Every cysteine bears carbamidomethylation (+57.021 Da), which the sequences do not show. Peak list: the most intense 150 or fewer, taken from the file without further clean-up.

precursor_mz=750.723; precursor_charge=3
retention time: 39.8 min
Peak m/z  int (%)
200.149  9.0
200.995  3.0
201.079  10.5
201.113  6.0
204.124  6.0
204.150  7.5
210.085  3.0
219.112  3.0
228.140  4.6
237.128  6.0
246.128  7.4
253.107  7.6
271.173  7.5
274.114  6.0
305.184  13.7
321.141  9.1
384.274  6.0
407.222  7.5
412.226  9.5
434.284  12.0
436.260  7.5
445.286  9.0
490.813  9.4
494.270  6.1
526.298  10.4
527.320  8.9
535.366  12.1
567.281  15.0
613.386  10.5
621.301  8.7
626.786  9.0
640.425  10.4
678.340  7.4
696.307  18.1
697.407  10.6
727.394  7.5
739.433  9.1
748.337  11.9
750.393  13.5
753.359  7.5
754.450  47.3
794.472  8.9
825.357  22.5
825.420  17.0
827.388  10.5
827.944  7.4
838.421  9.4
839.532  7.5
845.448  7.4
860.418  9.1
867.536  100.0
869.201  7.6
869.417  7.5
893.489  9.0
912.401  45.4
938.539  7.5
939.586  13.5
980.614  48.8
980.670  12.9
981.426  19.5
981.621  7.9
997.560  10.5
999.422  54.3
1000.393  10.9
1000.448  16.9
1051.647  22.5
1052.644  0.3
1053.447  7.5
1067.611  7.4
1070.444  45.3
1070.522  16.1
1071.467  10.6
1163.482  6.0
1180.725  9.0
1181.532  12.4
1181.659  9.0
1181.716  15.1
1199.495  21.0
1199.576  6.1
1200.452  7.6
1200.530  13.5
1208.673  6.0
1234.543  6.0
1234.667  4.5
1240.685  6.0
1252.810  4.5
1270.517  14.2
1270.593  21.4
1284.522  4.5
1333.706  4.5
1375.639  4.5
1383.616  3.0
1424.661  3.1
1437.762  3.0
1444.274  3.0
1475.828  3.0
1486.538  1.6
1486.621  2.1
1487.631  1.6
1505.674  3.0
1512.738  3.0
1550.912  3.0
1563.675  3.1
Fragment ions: y3 (305.184), b9^2 (434.284), b10^2 (490.813), b5 (527.320), y5 (567.281), y12-H2O^2 (626.786), b6 (640.425), y6 (696.307), b7 (697.407), b8 (754.450), y7 (825.357), a9 (839.532), b9 (867.536), y8 (912.401), b10 (980.614), y9-H2O (981.426), b10 iso1 (981.621), y9 (999.422), b11 (1051.647), b11 iso1 (1052.644), y10-NH3 (1053.447), y10 (1070.444), b12 (1180.725), y11-H2O (1181.532), y11 (1199.495), b13-NH3 (1234.667), y12 (1270.517), y13 (1383.616)
Assignment: KIDGLLGGLLAEASSEEDFTGK (prob. 0.99)
PTMs: none
Formula: C98H160N24O36
Calculated mass: 2249.1427 Da
Intensity explained: 51%
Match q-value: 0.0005
Precursor neutral mass: 2249.147 Da
Order taken from the database: K1-L5, D18-F19, T20-K22

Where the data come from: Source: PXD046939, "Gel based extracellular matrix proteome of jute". The biological material was derived from Corchorus olitorius. The study builds a reference extracellular matrix (cell wall) proteome of jute seedlings, the stem-rot-susceptible cultivar O-4. The ECM fraction was purified by mechanical disruption and CaCl2 extraction, checked for purity against crude extract and supernatants on 1-D gels, and gel bands of the enriched fraction were identified by LC-MS/MS in three biological replicates. Conditions of this sample: strain: O-4; material: seedling. The protease used was trypsin. The instrument was TripleTOF 6600.